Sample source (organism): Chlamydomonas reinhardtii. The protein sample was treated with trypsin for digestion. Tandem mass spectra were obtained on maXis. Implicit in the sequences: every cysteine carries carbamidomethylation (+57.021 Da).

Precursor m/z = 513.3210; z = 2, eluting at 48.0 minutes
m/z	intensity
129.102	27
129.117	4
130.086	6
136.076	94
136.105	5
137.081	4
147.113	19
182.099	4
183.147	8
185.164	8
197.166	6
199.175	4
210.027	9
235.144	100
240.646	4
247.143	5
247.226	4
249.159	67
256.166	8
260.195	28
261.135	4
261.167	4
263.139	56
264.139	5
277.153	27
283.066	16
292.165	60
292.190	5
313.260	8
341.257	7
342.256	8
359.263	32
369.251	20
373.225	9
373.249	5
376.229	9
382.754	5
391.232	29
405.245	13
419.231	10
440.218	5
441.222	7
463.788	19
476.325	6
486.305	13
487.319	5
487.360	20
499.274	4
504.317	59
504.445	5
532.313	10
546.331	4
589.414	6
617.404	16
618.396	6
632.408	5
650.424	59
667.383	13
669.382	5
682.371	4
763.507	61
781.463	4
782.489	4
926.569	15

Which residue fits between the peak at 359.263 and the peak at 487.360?
For a gap of 128.097, the match is lysine (K), with residue mass 128.095.

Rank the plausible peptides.
VYIYKVLK, probability 0.99

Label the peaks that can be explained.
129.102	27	y(1)-H2O
129.117	4	n/a
130.086	6	y(1)-NH3
136.076	94	Y immonium
136.105	5	n/a
137.081	4	Y immonium M+1
147.113	19	y(1)
182.099	4	n/a
183.147	8	n/a
185.164	8	n/a
197.166	6	n/a
199.175	4	n/a
210.027	9	n/a
235.144	100	a(2)
240.646	4	n/a
247.143	5	n/a
247.226	4	n/a
249.159	67	int. YI-CO
256.166	8	n/a
260.195	28	y(2)
261.135	4	n/a
261.167	4	n/a
263.139	56	b(2)
264.139	5	n/a
277.153	27	int. YI
283.066	16	n/a
292.165	60	int. YK
292.190	5	n/a
313.260	8	n/a
341.257	7	y(3)-H2O
342.256	8	n/a
359.263	32	y(3)
369.251	20	n/a
373.225	9	n/a
373.249	5	n/a
376.229	9	n/a
382.754	5	n/a
391.232	29	int. YKV
405.245	13	n/a
419.231	10	n/a
440.218	5	int. YIY
441.222	7	n/a
463.788	19	y(7)(2+)
476.325	6	n/a
486.305	13	n/a
487.319	5	n/a
487.360	20	y(4)
499.274	4	n/a
504.317	59	p-H2O(2+)
504.445	5	n/a
532.313	10	n/a
546.331	4	n/a
589.414	6	n/a
617.404	16	n/a
618.396	6	n/a
632.408	5	n/a
650.424	59	y(5)
667.383	13	b(5)
669.382	5	n/a
682.371	4	n/a
763.507	61	y(6)
781.463	4	n/a
782.489	4	n/a
926.569	15	y(7)

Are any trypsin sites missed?
Missed sites: 1, after K5.

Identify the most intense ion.
m/z 235.144 is due to a(2), that is, the first 2 residues (VY), charge 1+, minus CO.

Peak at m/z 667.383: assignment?
m/z 667.383 corresponds to b(5), i.e. the first 5 residues (VYIYK), charge 1+.

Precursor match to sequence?
The theoretical m/z is 513.3233, which gives an error of -4.5 ppm.